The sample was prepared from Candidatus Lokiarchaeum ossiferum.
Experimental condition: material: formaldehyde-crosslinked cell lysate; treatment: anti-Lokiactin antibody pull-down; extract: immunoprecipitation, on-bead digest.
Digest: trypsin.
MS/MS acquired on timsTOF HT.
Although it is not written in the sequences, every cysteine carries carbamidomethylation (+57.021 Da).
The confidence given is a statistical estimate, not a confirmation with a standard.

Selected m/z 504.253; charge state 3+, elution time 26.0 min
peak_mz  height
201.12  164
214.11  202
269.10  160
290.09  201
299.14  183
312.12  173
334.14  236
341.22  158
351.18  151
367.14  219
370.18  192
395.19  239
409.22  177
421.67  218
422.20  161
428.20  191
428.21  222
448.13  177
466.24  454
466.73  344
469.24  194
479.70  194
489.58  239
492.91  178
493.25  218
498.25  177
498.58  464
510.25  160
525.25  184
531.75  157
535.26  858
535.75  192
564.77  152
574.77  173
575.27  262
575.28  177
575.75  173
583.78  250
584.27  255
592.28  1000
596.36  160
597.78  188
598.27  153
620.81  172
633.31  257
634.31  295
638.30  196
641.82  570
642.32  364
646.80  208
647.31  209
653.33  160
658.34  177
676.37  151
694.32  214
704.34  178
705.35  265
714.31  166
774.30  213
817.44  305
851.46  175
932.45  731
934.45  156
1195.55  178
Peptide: DIVNHDITHQYR
Assignment confidence: 99%
Other contenders: none
Molecular formula: C65H99N21O21
Theoretical neutral mass: 1509.7324 Da
Bonds covered: 7 of 11
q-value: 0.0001
Residues whose order the peaks leave open: D1-I2, T8-H9, Q10-R12
Peak labels: y9^2 (592.28) | y8^2 (535.26) | y7 (932.45) | y10^2 (641.82) | p-NH3^3 (498.58) | y3 (466.24) | y7^2 (466.73) | y6 (817.44) | y10-NH3^2 (633.31) | y9-NH3^2 iso1 (584.27) | y9-NH3^2 (583.78) | b7-H2O^2 (395.19) | y10^3 (428.21) | int. NHD (367.14) | b6 (694.32) | y5 (704.34) | y6^2 (409.22) | p-H2O^3 (498.25) | a2 (201.12)